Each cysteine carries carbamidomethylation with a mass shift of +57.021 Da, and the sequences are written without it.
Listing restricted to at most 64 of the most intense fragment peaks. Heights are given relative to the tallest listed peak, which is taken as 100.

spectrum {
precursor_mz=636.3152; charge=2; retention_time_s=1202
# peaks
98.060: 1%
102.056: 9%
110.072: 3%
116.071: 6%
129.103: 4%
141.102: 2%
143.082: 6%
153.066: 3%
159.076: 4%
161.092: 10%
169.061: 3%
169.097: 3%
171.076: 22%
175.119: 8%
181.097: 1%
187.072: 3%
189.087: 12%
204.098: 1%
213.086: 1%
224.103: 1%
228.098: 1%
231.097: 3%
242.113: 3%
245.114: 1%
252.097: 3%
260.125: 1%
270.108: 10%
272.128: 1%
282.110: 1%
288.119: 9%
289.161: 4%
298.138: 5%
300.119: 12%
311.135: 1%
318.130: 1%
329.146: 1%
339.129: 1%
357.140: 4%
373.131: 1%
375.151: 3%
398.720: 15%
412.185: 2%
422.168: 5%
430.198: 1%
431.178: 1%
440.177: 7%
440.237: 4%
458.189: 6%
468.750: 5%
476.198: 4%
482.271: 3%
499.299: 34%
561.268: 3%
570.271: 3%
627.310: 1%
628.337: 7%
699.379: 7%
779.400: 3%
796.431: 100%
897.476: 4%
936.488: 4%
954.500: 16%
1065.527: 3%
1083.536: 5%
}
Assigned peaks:
m/z 175.119: y1 +R
m/z 289.161: y2 +N
m/z 499.299: y4 +PL
m/z 628.337: y5 +E
m/z 699.379: y6 +A
m/z 796.431: y7 +P
m/z 398.720: y7++
m/z 897.476: y8 +T
m/z 954.500: y9 +G
m/z 1083.536: y10 +E
m/z 189.087: b2 +ST
m/z 318.130: b3 +E
m/z 375.151: b4 +G
m/z 476.198: b5 +T
m/z 482.271: y4-NH3
m/z 779.400: y7-NH3
m/z 440.237: y8-H2O++
m/z 936.488: y9-H2O
m/z 468.750: y9-H2O++
m/z 1065.527: y10-H2O
m/z 171.076: b2-H2O
m/z 300.119: b3-H2O
m/z 357.140: b4-H2O
m/z 458.189: b5-H2O
m/z 161.092: a2
m/z 627.310: parent-H2O++
m/z 141.102: int. PA-CO
m/z 159.076: int. GT
m/z 169.061: int. EG-H2O
m/z 169.097: int. PA
m/z 187.072: int. EG
m/z 213.086: int. TE-H2O
m/z 231.097: int. TE
m/z 270.108: int. TEG-H2O
m/z 288.119: int. TEG
m/z 298.138: int. PAE
m/z 102.056: E immonium
ID: STEGTPAEPLNR (0.99)
Mods: none | Formula: C52H86N16O21 | Theoretical neutral mass: 1270.6153 Da | Error: +0.4 ppm | Explained intensity: 84% | Protein: Hypothetical adventurous gliding motility protein AgmN (agmN, Q1DBP8) | Location: 489-500 | Residues whose order the peaks leave open: S1-T2, P9-L10

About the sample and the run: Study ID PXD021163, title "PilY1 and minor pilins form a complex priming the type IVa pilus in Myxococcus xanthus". Sample species: Myxococcus xanthus DK 1622. Sample details: strain: DK1622 derivative. Digestion enzyme: trypsin. Instrument: Q Exactive.